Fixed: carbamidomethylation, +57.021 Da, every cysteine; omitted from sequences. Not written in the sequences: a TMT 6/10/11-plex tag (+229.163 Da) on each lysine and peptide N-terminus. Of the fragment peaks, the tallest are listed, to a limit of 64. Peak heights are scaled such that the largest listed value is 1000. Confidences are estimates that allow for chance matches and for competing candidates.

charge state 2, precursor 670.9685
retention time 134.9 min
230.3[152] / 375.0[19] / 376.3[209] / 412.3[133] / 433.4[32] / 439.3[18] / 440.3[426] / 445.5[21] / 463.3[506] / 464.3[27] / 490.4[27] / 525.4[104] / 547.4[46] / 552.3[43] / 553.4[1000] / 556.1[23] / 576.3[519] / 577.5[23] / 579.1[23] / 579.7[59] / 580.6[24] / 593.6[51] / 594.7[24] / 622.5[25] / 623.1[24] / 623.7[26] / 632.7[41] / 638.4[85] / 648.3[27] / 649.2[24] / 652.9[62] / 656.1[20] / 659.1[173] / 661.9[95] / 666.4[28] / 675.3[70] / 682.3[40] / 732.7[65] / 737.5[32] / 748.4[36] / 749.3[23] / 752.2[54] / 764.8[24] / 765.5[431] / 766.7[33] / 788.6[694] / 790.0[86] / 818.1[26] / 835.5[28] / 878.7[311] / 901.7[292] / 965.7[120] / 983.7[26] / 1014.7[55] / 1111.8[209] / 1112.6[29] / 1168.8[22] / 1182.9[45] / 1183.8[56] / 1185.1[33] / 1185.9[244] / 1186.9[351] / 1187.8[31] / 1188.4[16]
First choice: PLILVLSK [99%]
Modifications: only the fixed ones
Molecular formula: C59[13C]8H119N11[15N]2O14
Calculated mass: 1339.9209 Da
Bond coverage: 7 of 7
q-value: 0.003
Protein's organism: Paratrimastix pyriformis
Residues the ladder does not order: none
Ion assignments:
376.3 → y1
463.3 → y2
576.3 → y3
788.6 → y5
901.7 → y6
1014.7 → y7
440.3 → b2
553.4 → b3
666.4 → b4
765.5 → b5
878.7 → b6
965.7 → b7
412.3 → a2
525.4 → a3
638.4 → a4
661.9 → precursor-H2O++
464.3 → y2 M+1
577.5 → y3 M+1

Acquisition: The material is from Paratrimastix pyriformis. Sample details: material: cells; tmt channels: differential centrifugation subcellular fractions (LOPIT). The proteins underwent trypsin digestion. Fragmentation was carried out by CID, with Orbitrap Fusion as the instrument. The fragment scans are low resolution (about ±0.5 m/z).